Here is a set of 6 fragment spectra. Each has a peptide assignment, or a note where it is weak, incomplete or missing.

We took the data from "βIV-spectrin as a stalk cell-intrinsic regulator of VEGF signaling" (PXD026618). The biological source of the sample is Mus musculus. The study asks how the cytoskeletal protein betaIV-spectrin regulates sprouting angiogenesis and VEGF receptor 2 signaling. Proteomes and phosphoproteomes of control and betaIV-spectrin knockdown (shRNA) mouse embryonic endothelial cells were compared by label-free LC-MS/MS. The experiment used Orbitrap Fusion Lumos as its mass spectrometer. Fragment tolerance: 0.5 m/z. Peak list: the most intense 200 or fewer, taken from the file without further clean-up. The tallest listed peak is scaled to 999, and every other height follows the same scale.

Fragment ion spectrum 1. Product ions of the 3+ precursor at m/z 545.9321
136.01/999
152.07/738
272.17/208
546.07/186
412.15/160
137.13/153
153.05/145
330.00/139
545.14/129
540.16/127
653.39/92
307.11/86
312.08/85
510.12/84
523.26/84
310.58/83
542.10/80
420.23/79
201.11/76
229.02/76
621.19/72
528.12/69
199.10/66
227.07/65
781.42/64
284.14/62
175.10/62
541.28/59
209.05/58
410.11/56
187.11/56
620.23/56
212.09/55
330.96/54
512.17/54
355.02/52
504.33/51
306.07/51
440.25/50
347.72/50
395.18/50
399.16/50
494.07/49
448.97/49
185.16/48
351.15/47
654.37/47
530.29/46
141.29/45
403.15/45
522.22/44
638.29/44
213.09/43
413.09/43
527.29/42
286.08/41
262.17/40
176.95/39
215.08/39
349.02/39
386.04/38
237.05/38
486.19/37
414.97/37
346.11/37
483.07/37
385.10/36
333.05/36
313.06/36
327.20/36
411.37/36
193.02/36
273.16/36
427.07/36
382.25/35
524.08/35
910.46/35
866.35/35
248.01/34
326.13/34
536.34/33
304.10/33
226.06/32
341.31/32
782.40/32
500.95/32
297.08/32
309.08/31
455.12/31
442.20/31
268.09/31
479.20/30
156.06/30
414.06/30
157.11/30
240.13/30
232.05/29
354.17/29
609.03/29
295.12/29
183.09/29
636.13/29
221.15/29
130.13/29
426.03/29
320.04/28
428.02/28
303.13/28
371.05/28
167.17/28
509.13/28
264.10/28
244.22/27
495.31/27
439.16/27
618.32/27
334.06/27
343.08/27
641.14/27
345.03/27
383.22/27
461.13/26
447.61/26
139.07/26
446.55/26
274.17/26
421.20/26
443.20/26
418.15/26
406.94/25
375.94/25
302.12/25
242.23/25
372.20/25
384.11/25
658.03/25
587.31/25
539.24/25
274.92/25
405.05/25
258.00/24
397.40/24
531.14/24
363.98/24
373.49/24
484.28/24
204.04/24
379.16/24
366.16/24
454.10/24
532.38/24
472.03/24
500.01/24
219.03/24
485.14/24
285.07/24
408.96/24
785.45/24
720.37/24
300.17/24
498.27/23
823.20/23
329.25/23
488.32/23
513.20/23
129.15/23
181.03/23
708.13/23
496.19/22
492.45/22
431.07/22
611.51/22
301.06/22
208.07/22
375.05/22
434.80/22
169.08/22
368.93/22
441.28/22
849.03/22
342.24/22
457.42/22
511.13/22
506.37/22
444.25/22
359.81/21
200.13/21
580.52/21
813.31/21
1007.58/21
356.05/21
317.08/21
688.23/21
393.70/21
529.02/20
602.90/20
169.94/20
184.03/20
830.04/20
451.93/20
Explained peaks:
b2	229.02
y2	272.17
b3-H2O	312.08
b3	330.00
y4-H3PO4 or y7²⁺	412.15
y4	510.12
y4+i	511.13
y5-H3PO4	540.16
y5-H3PO4+i	541.28
y12²⁺ or y6-H3PO4	653.39
b8	813.31
Suggested sequence: VETLSPEGALQAS[Phospho]PR selected as M+1 99%

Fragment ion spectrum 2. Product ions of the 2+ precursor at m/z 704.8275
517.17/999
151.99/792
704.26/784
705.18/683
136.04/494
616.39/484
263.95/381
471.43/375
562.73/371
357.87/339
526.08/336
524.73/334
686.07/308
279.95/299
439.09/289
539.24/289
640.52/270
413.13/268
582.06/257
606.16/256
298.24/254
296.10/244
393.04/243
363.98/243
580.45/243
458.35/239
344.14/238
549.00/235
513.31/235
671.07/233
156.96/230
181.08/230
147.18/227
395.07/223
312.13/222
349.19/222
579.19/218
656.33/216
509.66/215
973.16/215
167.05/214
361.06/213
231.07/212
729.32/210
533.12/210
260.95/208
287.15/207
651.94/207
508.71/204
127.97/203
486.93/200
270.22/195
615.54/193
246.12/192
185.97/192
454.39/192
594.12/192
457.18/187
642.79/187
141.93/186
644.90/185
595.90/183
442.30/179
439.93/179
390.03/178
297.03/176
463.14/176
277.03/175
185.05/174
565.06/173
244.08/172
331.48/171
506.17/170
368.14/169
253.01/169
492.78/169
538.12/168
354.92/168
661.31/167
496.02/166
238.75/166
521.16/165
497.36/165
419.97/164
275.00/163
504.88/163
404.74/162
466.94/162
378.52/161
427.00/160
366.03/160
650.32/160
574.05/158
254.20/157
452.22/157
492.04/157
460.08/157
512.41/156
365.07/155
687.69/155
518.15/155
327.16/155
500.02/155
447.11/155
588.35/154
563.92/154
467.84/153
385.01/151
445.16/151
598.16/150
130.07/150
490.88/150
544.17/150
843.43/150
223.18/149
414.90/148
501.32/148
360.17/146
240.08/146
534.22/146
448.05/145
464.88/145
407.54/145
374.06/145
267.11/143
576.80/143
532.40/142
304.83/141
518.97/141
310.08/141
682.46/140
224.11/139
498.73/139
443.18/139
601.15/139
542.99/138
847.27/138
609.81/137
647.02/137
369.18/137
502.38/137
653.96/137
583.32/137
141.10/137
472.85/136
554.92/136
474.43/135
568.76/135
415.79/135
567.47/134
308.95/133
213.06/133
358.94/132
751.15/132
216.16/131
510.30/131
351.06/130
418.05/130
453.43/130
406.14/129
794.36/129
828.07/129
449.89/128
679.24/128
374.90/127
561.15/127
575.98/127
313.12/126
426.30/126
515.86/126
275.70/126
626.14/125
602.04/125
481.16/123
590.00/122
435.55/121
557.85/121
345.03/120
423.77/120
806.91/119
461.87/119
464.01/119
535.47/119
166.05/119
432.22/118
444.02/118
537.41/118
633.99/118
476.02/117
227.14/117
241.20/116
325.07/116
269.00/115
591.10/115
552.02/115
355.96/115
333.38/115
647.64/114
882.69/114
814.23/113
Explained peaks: nothing assigned
Suggested sequence: unknown

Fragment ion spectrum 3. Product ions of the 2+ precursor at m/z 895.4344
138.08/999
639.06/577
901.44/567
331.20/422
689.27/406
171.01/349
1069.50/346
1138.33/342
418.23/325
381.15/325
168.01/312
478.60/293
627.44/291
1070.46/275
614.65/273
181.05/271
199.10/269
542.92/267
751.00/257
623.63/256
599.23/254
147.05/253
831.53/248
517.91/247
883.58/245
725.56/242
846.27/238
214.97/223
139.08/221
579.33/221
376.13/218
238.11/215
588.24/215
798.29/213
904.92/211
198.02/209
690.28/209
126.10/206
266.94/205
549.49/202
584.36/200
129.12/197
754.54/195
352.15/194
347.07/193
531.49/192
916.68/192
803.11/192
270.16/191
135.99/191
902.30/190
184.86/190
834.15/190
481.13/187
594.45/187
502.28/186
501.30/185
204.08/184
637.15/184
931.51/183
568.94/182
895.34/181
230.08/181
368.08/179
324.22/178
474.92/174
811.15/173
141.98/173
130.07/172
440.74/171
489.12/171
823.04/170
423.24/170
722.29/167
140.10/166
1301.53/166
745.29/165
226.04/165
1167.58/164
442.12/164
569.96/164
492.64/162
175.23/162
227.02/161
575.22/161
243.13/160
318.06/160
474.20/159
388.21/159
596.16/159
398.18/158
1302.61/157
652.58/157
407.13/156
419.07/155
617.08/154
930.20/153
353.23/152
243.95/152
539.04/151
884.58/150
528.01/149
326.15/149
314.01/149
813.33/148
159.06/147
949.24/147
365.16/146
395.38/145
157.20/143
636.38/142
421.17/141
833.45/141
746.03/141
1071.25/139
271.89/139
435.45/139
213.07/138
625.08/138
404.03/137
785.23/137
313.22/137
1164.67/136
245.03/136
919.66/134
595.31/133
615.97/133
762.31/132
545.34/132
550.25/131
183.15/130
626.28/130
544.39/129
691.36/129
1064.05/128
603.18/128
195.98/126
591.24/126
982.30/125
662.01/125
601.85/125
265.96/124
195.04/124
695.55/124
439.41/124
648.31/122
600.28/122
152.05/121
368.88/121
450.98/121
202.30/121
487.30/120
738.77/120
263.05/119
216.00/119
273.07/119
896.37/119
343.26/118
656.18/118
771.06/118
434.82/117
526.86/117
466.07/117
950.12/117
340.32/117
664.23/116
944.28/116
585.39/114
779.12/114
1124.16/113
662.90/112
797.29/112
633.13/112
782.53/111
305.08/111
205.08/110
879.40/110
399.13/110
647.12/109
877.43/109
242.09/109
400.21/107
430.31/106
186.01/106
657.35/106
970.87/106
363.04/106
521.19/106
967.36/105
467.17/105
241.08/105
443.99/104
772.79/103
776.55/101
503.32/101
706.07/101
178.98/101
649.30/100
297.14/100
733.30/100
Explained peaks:
y1-H2O	129.12
y1	147.05
b2	243.13
y3	331.20
y4	418.23
b4-H2O	423.24
y6	588.24
y7	689.27
y7+i	690.28
y9	901.44
y9+i	902.30
y11	1069.50
y11+i	1070.46
Suggested sequence: ELPTLS[Phospho]PAPDTGLSPSK 95%; else ELPT[Phospho]LSPAPDTGLSPSK 5%
These differ only in where the modification sits.

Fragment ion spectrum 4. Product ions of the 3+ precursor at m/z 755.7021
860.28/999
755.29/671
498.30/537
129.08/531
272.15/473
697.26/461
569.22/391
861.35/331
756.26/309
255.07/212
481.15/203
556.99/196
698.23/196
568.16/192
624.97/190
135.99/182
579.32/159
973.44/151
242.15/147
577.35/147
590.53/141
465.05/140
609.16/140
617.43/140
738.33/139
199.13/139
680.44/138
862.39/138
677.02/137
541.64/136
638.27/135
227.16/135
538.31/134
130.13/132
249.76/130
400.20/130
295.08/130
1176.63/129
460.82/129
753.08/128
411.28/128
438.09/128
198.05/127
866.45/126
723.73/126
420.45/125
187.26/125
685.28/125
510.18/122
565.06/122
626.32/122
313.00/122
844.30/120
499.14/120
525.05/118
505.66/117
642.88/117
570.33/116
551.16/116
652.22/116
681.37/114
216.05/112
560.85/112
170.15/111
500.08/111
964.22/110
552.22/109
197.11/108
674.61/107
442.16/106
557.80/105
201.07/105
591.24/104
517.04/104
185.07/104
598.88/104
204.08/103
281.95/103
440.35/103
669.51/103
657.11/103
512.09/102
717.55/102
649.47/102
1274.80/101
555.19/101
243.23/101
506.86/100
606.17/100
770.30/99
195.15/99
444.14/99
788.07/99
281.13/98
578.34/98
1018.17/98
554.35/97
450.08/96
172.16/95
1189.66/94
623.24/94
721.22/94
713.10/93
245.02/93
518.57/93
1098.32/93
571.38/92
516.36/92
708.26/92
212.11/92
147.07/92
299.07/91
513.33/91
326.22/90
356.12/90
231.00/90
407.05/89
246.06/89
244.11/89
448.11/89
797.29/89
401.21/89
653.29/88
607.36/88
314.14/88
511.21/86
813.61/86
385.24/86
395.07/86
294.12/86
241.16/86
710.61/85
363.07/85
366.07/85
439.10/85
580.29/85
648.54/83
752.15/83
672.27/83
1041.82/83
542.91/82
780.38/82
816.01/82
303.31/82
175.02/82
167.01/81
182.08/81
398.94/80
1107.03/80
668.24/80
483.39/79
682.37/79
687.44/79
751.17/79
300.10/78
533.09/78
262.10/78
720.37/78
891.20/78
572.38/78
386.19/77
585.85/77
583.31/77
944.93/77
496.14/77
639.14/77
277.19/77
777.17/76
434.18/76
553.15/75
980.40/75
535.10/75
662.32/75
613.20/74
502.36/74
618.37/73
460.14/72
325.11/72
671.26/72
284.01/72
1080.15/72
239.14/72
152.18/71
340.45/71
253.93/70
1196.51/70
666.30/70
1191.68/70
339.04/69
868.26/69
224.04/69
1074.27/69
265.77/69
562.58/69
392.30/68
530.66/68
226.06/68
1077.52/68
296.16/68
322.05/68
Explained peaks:
immonium Y	135.99
y1	175.02
b2	242.15
y2-NH3	255.07
y2	272.15
y4-NH3	481.15
y4	498.30
y4+i	499.14
b5	554.35
y5	569.22
y5+i	570.33
b6-H3PO4	623.24
y6	697.26
y6+i	698.23
b6	721.22
y7	860.28
y7+i	861.35
y8	973.44
b10	1077.52
Suggested sequence: IKPSQS[Phospho]AGDINTIYQAPEPR 70%; else IKPS[Phospho]QSAGDINTIYQAPEPR 25%
These differ only in where the modification sits.

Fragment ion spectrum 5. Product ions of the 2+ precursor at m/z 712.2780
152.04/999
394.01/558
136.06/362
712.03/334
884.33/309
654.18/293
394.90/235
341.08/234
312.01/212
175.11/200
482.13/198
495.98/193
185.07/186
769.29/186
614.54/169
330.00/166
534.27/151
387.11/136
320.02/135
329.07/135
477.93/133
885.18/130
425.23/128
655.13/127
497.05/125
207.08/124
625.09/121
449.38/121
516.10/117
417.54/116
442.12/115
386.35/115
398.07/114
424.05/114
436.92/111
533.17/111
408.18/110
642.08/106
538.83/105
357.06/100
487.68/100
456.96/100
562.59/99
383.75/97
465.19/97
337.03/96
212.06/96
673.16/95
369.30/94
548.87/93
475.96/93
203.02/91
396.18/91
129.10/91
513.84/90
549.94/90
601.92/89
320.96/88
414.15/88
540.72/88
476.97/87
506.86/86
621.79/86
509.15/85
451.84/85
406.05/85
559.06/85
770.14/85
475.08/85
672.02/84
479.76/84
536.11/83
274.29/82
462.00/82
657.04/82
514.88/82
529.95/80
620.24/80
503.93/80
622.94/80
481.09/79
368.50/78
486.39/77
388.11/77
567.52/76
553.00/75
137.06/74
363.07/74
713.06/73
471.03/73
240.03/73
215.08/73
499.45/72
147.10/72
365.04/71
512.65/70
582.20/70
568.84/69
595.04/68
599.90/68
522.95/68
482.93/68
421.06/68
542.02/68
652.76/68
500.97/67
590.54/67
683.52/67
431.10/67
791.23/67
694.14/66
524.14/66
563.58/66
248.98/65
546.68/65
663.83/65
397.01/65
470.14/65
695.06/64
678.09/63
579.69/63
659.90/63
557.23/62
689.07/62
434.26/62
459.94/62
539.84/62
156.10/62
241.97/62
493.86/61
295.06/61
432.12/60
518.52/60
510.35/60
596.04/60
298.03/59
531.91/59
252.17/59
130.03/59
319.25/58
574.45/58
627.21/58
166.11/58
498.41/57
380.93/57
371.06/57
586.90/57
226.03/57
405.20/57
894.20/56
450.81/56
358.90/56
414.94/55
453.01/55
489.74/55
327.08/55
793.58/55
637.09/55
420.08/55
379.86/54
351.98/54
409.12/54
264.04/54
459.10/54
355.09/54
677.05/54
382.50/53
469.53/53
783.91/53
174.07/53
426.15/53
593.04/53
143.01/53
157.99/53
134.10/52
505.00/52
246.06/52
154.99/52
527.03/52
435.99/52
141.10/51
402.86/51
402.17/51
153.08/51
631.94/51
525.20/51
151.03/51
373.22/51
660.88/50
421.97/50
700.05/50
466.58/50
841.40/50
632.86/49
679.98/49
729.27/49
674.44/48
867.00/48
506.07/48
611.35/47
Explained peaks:
y1	175.11
b2-H2O	185.07
b2	203.02
b3-H2O	241.97
b4-H3PO4	329.07
y3-NH3	408.18
y3	425.23
b5-H3PO4	442.12
y4-NH3	465.19
y4	482.13
y4+i	482.93
b6-H3PO4	557.23
b6-H2O	637.09
y6	654.18
b8-H3PO4	729.27
y7	769.29
y8	884.33
y8+i	885.18
Suggested sequence: SDGS[Phospho]LDDGDGIHR 80%; else S[Phospho]DGSLDDGDGIHR 20%
These differ only in where the modification sits.

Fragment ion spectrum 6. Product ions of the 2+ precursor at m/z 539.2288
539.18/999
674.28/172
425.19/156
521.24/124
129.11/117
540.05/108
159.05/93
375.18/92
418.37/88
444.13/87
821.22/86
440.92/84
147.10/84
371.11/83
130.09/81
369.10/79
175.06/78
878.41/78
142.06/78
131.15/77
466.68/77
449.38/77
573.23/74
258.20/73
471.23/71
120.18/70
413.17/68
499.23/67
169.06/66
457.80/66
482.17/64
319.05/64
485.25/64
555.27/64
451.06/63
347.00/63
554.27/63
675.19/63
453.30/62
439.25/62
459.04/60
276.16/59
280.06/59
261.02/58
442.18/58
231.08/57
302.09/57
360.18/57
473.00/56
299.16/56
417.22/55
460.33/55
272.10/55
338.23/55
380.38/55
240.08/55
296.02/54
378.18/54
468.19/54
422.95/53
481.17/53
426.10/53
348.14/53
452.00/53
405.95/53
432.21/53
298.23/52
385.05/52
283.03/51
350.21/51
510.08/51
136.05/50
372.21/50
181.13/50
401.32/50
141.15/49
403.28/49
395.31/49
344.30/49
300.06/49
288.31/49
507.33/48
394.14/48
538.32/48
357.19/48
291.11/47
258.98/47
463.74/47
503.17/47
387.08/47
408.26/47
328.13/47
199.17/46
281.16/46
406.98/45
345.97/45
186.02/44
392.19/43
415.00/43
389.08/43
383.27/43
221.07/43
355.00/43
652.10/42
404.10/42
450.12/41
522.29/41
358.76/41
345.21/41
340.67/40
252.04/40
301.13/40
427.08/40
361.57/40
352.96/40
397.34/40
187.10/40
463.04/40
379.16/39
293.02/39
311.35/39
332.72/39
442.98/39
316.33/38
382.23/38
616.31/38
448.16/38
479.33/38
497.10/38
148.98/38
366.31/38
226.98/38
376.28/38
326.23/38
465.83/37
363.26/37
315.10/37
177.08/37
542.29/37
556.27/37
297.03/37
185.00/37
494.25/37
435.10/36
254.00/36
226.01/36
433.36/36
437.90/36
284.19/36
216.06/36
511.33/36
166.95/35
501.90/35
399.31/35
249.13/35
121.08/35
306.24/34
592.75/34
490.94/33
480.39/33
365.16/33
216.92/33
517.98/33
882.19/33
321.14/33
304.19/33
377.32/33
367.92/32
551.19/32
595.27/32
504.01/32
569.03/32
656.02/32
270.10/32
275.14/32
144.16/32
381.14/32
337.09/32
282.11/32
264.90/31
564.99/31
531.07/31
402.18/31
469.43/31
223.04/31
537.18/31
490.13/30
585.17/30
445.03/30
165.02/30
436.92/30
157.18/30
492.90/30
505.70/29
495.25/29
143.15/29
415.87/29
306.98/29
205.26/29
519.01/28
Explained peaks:
immonium F	120.18
y1	147.10
b2	159.05
y2	276.16
b3	306.24
y3	375.18
y4-H3PO4	444.13
y4-H3PO4+i	445.03
y7²⁺	460.33
y4	542.29
y5-H3PO4	573.23
y6-H3PO4	674.28
y6-H3PO4+i	675.19
y8-H3PO4	878.41
Suggested sequence: TGFTES[Phospho]VEK 85%; else TGFT[Phospho]ESVEK 10%
These differ only in where the modification sits.